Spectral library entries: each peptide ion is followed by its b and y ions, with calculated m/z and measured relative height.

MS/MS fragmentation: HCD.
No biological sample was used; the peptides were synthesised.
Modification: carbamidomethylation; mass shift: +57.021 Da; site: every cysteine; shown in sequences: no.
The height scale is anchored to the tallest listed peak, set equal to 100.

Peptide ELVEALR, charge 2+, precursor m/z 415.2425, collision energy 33
175.119 35 y1
243.134 12 b2
288.203 12 y2
294.179 1 y5++
359.240 55 y3
471.245 2 b4
488.283 100 y4
587.351 69 y5
700.435 5 y6

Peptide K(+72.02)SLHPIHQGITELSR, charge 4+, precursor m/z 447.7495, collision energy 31
175.119 57 y1
201.123 13 b3++
250.150 1 b6+++
262.151 30 y2
269.653 3 b4++
288.155 11 b2
303.166 2 y5++
318.179 2 b5++
338.522 4 b8+++
357.530 15 b9+++
359.708 3 y6++
375.235 47 y3
385.216 1 y10+++
388.219 2 y7++
395.224 11 b10+++
401.239 27 b3
443.251 22 b7++
452.248 5 y8++
500.948 4 y13+++
504.278 100 y4
507.280 9 b8++
520.778 2 y9++
529.958 6 y14+++
535.791 28 b9++
538.298 9 b4
577.320 3 y10++
592.333 9 b10++
605.325 35 y5
635.351 4 b5
694.376 4 y12++
707.378 2 b12++
718.409 1 y6
748.435 4 b6
775.431 2 y7
885.494 1 b7
1013.553 1 b8

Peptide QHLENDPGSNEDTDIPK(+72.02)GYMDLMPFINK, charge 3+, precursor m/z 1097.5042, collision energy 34
147.113 30 y1
261.156 42 y2
261.158 42 y4++
266.125 11 b2
374.240 20 y3
618.361 100 y5
737.321 17 b6
749.401 22 y6
813.407 28 y13++
1108.553 14 y9
1271.616 13 y10
1328.638 19 y11
1625.807 29 y13

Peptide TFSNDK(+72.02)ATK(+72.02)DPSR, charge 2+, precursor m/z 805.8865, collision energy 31
175.119 28 y1
249.123 28 b2
262.151 2 y2
336.155 6 b3
359.204 100 y3
388.201 1 y6++
474.231 32 y4
523.777 4 y8++
565.225 13 b5
569.275 3 b9++
638.312 5 y10++
674.347 15 y5
681.828 3 y11++
765.341 8 b6
775.394 60 y6
846.432 74 y7
1046.548 21 y8
1161.575 21 y9
1275.618 12 y10
1362.650 28 y11

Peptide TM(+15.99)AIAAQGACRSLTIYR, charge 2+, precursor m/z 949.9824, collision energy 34
175.119 100 y1
338.182 90 y2
451.266 80 y3
504.249 14 b5
552.314 55 y4
665.398 69 y5